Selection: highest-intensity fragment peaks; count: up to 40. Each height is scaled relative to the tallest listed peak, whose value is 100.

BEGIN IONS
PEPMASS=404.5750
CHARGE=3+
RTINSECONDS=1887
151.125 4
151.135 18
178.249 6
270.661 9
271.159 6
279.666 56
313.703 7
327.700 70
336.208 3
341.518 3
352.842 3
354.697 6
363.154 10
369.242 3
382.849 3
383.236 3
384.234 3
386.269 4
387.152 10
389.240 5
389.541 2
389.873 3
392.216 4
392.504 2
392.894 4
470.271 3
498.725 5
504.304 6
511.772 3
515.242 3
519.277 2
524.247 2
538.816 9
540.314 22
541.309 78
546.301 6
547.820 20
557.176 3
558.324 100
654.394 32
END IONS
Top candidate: RLAEALPKQSV [0.99]
PTMs: none
Elemental formula: C53H94N16O16
Theoretical neutral mass: 1210.7034 Da
Precursor error: -0.2 ppm
Share of listed intensity explained: 76%
Bond coverage: 5 of 10
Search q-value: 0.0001
Source protein: Transcription factor BTF3 (BTF3, P20290)
Order not fixed by the main ion series: R1-E4, P7-Q9
Peak assignments: 558.324 (y5), 279.666 (y5++), 336.208 (y6++), 470.271 (b4), 541.309 (b5), 271.159 (b5++), 654.394 (b6), 327.700 (b6++), 504.304 (b9++), 547.820 (b10++), 540.314 (y5-H2O), 270.661 (y5-H2O++), 538.816 (b10-H2O++)

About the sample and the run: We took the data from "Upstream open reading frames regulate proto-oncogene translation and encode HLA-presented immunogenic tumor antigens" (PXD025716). Sample: Homo sapiens. Recorded for this sample: material: CD34-enriched hematopoietic progenitor cells from mobilized blood; clinical group: benign (no hematological malignancy); extract: HLA class I peptides (W6/32 immunoaffinity); method: nano-LC-MS/MS, Orbitrap Fusion Lumos, CID, positive. Was there a digestion step? No, the peptides were measured without protease treatment. Precursors were fragmented using CID.